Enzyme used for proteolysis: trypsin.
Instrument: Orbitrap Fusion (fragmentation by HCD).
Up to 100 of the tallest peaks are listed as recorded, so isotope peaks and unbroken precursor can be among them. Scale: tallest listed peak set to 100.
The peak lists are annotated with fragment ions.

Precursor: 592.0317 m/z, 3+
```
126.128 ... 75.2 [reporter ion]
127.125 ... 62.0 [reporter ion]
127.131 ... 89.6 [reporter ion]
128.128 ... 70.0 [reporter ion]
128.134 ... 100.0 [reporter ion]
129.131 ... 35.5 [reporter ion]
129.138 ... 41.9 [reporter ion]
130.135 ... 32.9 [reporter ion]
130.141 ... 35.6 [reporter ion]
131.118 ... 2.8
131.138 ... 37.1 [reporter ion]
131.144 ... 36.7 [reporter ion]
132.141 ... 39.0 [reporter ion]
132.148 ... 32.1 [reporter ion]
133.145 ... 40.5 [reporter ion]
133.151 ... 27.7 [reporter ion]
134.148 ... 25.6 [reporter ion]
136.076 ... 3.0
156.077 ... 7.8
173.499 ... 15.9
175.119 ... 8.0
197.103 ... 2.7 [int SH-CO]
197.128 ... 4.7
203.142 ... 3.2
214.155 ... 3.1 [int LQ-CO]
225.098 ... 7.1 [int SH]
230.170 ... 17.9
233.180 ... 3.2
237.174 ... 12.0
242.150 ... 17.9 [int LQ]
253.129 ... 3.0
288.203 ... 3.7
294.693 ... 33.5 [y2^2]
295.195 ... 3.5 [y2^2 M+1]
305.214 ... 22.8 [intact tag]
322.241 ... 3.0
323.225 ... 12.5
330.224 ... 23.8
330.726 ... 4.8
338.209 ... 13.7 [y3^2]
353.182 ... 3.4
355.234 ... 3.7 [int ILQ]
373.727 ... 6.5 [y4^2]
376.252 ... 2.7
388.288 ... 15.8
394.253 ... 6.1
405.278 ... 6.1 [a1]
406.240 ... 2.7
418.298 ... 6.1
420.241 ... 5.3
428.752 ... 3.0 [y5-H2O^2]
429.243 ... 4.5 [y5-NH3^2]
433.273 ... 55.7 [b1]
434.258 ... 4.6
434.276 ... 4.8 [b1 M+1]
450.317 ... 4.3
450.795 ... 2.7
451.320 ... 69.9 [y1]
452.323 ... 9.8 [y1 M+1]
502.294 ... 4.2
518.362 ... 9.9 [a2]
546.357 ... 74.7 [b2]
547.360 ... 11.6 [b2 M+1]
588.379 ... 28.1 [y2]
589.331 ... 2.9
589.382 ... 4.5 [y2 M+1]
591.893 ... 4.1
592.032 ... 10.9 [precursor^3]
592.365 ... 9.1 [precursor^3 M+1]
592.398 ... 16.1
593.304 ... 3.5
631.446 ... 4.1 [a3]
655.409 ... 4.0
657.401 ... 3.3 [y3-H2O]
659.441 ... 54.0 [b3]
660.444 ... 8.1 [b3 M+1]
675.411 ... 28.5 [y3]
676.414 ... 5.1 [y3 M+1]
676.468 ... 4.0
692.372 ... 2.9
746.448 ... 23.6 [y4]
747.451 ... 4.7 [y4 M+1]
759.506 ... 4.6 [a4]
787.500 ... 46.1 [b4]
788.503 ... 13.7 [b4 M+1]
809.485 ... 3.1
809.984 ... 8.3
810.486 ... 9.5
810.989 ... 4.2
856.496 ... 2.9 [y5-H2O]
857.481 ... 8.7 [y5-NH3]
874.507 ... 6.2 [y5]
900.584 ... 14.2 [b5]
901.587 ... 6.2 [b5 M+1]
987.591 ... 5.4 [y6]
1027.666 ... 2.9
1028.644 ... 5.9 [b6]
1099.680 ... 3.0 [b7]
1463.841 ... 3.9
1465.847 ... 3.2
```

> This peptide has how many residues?
Peptide length = 10 residues.

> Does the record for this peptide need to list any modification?
Yes, it carries a TMTpro tag on the N-terminus and a TMTpro tag on K10.

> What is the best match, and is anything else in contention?
1) [+304.2071]-QILQLQASHK[+304.2071] (99%)

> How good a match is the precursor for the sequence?
The m/z calculates to 592.0325, so the error is -1.4 ppm.